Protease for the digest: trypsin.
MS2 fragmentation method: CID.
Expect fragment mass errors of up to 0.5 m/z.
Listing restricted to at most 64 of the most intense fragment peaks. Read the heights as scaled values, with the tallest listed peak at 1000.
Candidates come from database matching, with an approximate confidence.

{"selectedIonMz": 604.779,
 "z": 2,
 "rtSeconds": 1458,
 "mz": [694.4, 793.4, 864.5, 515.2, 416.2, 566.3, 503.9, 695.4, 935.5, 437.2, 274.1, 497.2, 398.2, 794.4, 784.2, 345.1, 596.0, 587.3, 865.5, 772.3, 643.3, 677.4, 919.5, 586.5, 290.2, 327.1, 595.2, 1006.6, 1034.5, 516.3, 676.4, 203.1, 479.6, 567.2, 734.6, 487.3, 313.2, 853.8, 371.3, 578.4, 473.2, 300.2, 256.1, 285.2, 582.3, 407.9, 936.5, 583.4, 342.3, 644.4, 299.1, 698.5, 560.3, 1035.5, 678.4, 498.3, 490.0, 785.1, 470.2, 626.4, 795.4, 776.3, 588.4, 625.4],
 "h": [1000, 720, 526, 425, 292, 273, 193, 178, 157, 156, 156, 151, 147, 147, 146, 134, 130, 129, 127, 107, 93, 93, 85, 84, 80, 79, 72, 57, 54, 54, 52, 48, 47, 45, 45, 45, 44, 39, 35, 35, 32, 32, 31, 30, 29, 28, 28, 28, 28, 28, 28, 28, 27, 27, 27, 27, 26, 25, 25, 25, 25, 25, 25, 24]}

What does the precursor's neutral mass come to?
1207.543 Da, i.e. (m/z − 1.00728) × 2.

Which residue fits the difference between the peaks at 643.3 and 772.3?
The distance between the peaks is 129.0, which fits the residue mass of glutamate (E), 129.0.

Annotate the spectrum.
b_2 (203.1); b_3-H2O (256.1); b_3 (274.1); y_2 (290.2); b_4-H2O (327.1); b_4 (345.1); b_5-H2O (398.2); b_5 (416.2); y_3 (437.2); b_6-H2O (497.2); b_6-H2O iso1 (498.3); y_9^2 (503.9); b_6 (515.2); b_6 iso1 (516.3); y_4 (566.3); y_4 iso1 (567.2); p-H2O^2 (596.0); b_7-H2O (625.4); b_7-NH3 (626.4); b_7 (643.3); b_7 iso1 (644.4); y_5-H2O (676.4); y_5-NH3 (677.4); y_5-NH3 iso1 (678.4); y_5 (694.4); y_5 iso1 (695.4); b_8 (772.3); y_6-NH3 (776.3); y_6 (793.4); y_6 iso1 (794.4); y_7 (864.5); y_7 iso1 (865.5); b_9 (919.5); y_8 (935.5); y_8 iso1 (936.5); b_10 (1034.5); b_10 iso1 (1035.5)

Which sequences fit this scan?
SDAAAVQEFDR
Posterior probability: 99%
Other contenders: nothing close

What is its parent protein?
Small ribosomal subunit protein bS6 (rpsF, P21468), residues 67 to 77.